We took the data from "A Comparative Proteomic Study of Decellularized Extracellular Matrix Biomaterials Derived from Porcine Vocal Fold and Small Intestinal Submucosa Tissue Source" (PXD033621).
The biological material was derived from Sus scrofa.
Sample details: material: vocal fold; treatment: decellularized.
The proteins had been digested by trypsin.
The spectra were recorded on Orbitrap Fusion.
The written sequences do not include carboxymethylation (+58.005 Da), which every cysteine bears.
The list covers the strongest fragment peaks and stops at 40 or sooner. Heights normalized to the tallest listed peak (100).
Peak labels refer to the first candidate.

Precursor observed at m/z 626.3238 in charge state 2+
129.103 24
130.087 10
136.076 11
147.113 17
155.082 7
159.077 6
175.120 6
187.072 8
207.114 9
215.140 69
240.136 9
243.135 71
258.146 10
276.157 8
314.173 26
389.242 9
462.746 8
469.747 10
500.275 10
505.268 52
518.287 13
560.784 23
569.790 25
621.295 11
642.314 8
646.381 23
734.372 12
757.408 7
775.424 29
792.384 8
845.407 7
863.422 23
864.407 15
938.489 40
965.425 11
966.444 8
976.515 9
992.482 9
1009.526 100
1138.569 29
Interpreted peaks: y1-H2O+ (129.103), y1-NH3+ (130.087), Imm-Y (136.076), y1+ (147.113), a2+ (215.140), b2+ (243.135), y2-H2O+ (258.146), y2+ (276.157), b3+ (314.173), y3+ (389.242), y7++ (469.747), y4-H2O+ (500.275), y8++ (505.268), y4+ (518.287), y9-H2O++ (560.784), y9++ (569.790), y5+ (646.381), b6+ (734.372), y6-H2O+ (757.408), y6+ (775.424), b7-H2O+ (845.407), b7+ (863.422), y7+ (938.489), y8+ (1009.526), y9+ (1138.569)
Possible peptides:
* IEAYEKELEK (0.90)
Calculated mass: 1250.6394 Da
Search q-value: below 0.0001
Neutral mass: 1250.633 Da
Residues the ladder does not order: none